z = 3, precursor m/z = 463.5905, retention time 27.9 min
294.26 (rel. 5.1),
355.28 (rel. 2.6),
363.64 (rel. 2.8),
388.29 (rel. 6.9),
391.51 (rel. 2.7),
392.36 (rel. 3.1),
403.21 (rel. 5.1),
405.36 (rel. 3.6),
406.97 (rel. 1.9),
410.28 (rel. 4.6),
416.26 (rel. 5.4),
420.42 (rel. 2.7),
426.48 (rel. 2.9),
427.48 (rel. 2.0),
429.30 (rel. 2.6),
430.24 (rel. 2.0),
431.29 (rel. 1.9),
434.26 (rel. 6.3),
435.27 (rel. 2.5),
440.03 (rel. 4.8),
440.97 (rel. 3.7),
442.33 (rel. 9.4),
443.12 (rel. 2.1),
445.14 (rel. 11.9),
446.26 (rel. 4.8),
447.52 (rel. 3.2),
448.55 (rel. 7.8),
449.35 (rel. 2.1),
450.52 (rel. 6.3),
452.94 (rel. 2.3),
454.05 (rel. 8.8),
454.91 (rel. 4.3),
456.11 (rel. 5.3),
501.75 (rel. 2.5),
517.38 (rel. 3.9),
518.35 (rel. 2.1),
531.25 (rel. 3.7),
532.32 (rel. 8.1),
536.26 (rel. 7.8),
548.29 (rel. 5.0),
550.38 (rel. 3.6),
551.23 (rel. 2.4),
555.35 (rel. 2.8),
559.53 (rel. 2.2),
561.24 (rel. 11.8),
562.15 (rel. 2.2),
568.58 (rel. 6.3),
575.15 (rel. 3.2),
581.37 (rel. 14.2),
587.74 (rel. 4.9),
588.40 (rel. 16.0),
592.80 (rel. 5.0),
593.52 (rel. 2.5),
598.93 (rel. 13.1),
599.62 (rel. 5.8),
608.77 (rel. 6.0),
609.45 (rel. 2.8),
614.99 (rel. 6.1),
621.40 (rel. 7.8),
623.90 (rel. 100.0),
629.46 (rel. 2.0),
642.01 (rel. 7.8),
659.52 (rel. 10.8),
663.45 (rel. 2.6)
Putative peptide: AAANELRMPLFR - 99%
Chemical formula: C61H101N19O16S; Precursor mass error: +7.4 ppm; Bond coverage: 5 of 11; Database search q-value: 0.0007; Order not fixed by the main ion series: N4-R7, P9-R12
Peak annotations:
532.32 y4
663.45 y5
588.40 y9^2
623.90 y10^2
659.52 y11^2
598.93 b11-H2O^2

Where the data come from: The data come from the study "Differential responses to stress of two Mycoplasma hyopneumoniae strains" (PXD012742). The study's record names Mesomycoplasma hyopneumoniae J and Mesomycoplasma hyopneumoniae 7448. Sample details: strain: 7448; treatment: control (no stress). The protease used was trypsin. Run on LTQ Orbitrap Elite, fragmented with CID. Fragments were measured at unit resolution, so match them within 0.5 m/z.